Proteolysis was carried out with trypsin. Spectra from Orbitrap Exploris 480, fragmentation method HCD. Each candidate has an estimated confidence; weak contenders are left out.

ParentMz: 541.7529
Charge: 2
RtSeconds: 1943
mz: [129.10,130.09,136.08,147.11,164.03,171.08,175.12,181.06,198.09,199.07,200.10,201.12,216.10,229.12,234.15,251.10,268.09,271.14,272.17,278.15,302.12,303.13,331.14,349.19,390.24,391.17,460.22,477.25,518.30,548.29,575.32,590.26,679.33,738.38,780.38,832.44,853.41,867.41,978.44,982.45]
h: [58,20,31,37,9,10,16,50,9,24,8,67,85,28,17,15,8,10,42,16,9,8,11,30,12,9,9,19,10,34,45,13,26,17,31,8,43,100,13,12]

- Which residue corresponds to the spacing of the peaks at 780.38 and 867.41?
  Gap 87.03: serine (S), residue mass 87.03.

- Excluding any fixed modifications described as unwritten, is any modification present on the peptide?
  Modifications to report: none.

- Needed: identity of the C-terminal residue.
  That is lysine (K).

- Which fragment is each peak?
  y1+ +K: 147.11
y2+ +M: 278.15
y3+ +A: 349.19
y4+ +Q: 477.25
y5+ +A: 548.29
y6+ +M: 679.33
y7+ +T: 780.38
y8+ +S: 867.41
b2+ +SQ: 216.10
b3+ +S: 303.13
y1-H2O+: 129.10
y1-NH3+: 130.09
y4-NH3+: 460.22
y9-NH3+: 978.44
b2-H2O+: 198.09
b2-NH3+: 199.07
int(AQ): 200.10
int(AQA): 271.14
int(MAQ): 331.14
int(STMA): 391.17

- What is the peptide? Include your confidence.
  SQSTMAQAMK (prob. 99%)

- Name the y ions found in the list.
  y1, y2, y3, y4, y5, y6, y7 and y8.

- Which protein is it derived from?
  Charged multivesicular body protein 2a (A0A8R2AIF4), residues 96 to 105.